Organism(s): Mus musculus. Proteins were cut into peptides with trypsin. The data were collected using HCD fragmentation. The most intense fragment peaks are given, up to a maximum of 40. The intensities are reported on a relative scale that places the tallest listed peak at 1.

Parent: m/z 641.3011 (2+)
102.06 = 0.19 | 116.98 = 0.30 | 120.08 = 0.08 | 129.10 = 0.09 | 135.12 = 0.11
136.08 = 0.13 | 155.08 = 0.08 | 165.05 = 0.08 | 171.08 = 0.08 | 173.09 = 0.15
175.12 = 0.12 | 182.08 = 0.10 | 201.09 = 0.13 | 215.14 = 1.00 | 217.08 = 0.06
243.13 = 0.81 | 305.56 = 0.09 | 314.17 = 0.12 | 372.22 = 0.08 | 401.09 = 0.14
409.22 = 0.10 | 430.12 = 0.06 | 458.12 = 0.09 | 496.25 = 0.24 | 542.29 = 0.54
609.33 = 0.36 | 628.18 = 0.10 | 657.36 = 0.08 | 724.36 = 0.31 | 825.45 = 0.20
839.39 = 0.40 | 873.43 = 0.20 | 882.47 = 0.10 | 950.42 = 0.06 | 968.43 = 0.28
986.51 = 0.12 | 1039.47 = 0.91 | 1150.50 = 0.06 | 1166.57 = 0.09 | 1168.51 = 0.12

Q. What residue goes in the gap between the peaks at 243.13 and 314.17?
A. gap=71.04; residue=alanine (A); residue mass=71.04

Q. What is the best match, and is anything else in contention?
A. LEAEDDLSSFR
Reliability: confident, 99%

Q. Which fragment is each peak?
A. a2 215.14, y9 1039.47, b2 243.13, y7 839.39, y5 609.33, y6 724.36, y8 968.43, y4 496.25, imm(E) 102.06, int(EA-28) 173.09, int(EA) 201.09, y1 175.12, y10 1168.51, b3 314.17, y3 409.22, imm(F) 120.08, y8-18 950.42, y10-18 1150.50

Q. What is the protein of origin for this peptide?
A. Periostin (Postn, Q62009), residues 243 to 253.

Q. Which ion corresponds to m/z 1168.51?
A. The signal at m/z 1168.51 is annotated y10: the last 10 residues (EAEDDLSSFR), charge 1+.